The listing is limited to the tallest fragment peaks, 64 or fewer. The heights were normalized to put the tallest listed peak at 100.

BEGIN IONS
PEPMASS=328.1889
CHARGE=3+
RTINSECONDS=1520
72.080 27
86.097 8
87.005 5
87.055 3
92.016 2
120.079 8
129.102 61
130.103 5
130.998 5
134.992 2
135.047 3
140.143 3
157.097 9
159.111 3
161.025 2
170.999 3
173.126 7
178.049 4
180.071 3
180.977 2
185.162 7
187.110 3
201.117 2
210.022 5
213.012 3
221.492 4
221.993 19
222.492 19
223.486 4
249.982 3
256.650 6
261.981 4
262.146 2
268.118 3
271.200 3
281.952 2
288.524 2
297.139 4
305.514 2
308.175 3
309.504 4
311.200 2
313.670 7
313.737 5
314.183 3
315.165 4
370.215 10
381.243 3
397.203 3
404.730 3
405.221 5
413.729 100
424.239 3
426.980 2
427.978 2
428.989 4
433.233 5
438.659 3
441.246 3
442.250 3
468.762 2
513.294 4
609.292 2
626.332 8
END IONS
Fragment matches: y2 = 262.146, y4^2 = 256.650, y5 = 626.332, y5^2 = 313.670, y6^2 = 370.215, y7^2 = 413.729, b2 = 157.097, y7-H2O^2 = 404.730, y7-NH3^2 = 405.221, a2 = 129.102, int(SLN) = 315.165, imm V = 72.080, imm L/I = 86.097, imm N = 87.055
Proposed peptide: GVSLNHISR
ID confidence: 85%
Alternatives: anything else, 15%
PTMs: none | Calculated mass: 981.5356 Da | Share of listed intensity explained: 55% | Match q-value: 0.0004 | Measured neutral mass: 981.545 Da

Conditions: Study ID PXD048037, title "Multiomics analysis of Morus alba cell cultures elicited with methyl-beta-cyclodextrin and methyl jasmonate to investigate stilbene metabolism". Origin (species): Morus alba. Sample conditions: material: suspension culture cells; extract: total protein, phenol extraction, tryptic digest. enzyme=trypsin. Spectra were recorded on 6550 iFunnel Q-TOF LC/MS using CID fragmentation.